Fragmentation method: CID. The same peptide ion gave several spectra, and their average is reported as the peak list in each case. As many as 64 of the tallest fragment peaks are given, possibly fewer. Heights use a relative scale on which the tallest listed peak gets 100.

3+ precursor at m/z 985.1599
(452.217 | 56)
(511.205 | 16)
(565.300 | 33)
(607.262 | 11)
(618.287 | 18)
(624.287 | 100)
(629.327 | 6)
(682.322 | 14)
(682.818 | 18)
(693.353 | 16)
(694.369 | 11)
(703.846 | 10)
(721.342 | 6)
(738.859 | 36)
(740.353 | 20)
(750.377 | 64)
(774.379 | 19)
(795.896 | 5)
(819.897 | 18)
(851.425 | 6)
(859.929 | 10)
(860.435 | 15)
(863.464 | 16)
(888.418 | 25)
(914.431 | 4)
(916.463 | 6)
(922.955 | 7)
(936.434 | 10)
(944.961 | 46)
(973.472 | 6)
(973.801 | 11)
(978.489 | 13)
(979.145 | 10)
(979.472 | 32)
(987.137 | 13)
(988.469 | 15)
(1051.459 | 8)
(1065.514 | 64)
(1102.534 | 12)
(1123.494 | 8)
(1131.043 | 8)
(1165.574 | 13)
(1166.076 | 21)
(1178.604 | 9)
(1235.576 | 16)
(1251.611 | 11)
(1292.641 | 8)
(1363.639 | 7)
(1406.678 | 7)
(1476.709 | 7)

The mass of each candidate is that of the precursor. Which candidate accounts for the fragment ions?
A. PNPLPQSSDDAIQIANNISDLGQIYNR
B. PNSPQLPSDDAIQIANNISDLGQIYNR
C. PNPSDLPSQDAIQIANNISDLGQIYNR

PNPSDLPSQDAIQIANNISDLGQIYNR, listed as C. Matching the b and y ions to the spectrum gives 19 for A, 19 for B and 23 for C.

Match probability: 99%
Assigned peaks: {"452.217": "y3", "565.300": "y4", "693.353": "y5", "750.377": "y6", "863.464": "y7", "978.489": "y8", "1065.514": "y9", "1178.604": "y10", "1292.641": "y11", "1406.678": "y12", "703.846": "y12++", "795.896": "y14++", "859.929": "y15++", "916.463": "y16++", "1165.574": "y21++", "511.205": "b5", "624.287": "b6", "721.342": "b7", "936.434": "b9", "1051.459": "b10", "1235.576": "b12", "1363.639": "b13", "1476.709": "b14", "851.425": "y15-NH3++", "607.262": "b6-NH3", "979.145": "p-H2O+++", "979.472": "p-NH3+++", "860.435": "y15++ isotope", "1166.076": "y21++ isotope"}